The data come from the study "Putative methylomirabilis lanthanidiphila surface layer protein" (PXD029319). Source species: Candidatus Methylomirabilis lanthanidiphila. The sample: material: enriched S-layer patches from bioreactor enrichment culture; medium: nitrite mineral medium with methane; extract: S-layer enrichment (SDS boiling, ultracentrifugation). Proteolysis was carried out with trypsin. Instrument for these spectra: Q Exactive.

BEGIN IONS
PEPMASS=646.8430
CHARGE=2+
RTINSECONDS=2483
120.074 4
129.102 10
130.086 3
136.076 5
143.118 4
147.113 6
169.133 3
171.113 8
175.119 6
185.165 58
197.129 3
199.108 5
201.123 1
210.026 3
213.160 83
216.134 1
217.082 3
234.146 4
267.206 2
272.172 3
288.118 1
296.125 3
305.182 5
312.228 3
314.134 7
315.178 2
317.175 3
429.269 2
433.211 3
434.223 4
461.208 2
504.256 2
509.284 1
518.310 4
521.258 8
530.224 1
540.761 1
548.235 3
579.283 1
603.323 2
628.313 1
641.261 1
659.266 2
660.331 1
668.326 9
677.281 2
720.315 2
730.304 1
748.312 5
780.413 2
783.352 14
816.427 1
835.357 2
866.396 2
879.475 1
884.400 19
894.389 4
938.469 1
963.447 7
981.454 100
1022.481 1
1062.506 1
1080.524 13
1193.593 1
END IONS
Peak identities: y1 +K 147.113, y2 +S 234.146, y3 +A 305.182, y4 +E 434.223, y5 +S 521.258, y6 +F 668.326, y7 +D 783.352, y8 +T 884.400, y9 +P 981.454, y10 +V 1080.524, y10(2+) 540.761, y11 +L 1193.593, b2 +VL 213.160, b3 +V 312.228, y1-H2O 129.102, y1-NH3 130.086, y2-H2O 216.134, y8-H2O 866.396, y9-H2O 963.447, y10-H2O 1062.506, a2 185.165, int VP-CO 169.133, int PT-CO 171.113, int VP 197.129, int PT 199.108, int TD 217.082, int SEA 288.118, int PTD-H2O 296.125, int PTD 314.134, int PTDFS 548.235, int PTDFSE 677.281
Candidate sequences:
* VLVPTDFSEASK | 99%
Chemical formula: C58H93N13O20 | Share of listed intensity explained: 83% | Source protein: Universal stress protein family protein (MELA_01465, A0A564ZIC9) | Position in protein: 7-18 | Observed mass: 1291.671 Da